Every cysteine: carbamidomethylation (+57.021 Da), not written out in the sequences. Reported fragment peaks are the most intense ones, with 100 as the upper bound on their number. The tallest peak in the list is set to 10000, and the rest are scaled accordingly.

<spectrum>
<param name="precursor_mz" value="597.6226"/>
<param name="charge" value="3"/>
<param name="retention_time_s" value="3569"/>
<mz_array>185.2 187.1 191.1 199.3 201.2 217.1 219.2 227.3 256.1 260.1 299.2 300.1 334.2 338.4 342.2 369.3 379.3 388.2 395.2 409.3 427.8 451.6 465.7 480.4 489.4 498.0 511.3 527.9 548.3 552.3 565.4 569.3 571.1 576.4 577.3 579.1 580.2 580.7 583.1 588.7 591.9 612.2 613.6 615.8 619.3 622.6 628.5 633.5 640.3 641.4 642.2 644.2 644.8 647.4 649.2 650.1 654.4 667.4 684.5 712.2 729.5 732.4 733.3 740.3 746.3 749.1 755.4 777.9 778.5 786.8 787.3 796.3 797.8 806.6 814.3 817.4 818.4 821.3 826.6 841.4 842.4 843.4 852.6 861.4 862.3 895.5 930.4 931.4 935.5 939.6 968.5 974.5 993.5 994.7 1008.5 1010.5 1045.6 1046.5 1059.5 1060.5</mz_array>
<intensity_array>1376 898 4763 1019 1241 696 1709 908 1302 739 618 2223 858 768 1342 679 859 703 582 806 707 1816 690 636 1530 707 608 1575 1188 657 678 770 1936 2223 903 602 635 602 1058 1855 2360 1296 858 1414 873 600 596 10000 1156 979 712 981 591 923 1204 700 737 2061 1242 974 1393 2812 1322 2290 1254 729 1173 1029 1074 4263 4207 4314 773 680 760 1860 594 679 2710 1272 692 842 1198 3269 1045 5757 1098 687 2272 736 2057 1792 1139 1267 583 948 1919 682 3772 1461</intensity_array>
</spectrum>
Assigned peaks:
388.2	y3
489.4	y4
576.4	y5
633.5	y6
732.4	y7
861.4	y8
974.5	y9
1045.6	y10
729.5	y13++
786.8	y14++
852.6	y15++
219.2	b2
334.2	b3
746.3	b6
817.4	b7
409.3	b7++
930.4	b8
465.7	b8++
1059.5	b9
201.2	b2-H2O
191.1	a2
577.3	y5 M+1
733.3	y7 M+1
818.4	b7 M+1
862.3	y8 M+1
931.4	b8 M+1
1046.5	y10 M+1
1060.5	b9 M+1
Putative IDs:
1. SMDFQHAIEVGSTNVR: 0.99
Molecular formula: C75H119N23O26S
Bond coverage: 11 of 15
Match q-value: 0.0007
From protein: Pyridoxal phosphate homeostasis protein (Plpbp, Q9Z2Y8)
Protein's organism: Mus musculus

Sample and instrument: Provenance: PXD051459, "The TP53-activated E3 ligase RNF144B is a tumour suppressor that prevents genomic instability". The sample originates from Mus musculus. The study asks which proteins the TP53 target E3 ubiquitin ligase RNF144B controls during suppression of transformation. Oncogene-expressing (E1A and HRas G12V) mouse embryonic fibroblasts carrying a control shRNA against Renilla luciferase or an shRNA against Rnf144b were compared by label-free steady-state proteomics in three biological replicates each. Recorded for this sample: material: oncogene-expressing (E1A, HRas G12V) mouse embryonic fibroblasts; genotype: control shRNA (Renilla); medium: DMEM with 10% FBS. Cleaved with trypsin. The peptide ions were fragmented by HCD; the mass spectrometer was Orbitrap Eclipse. Expect fragment mass errors of up to 0.5 m/z.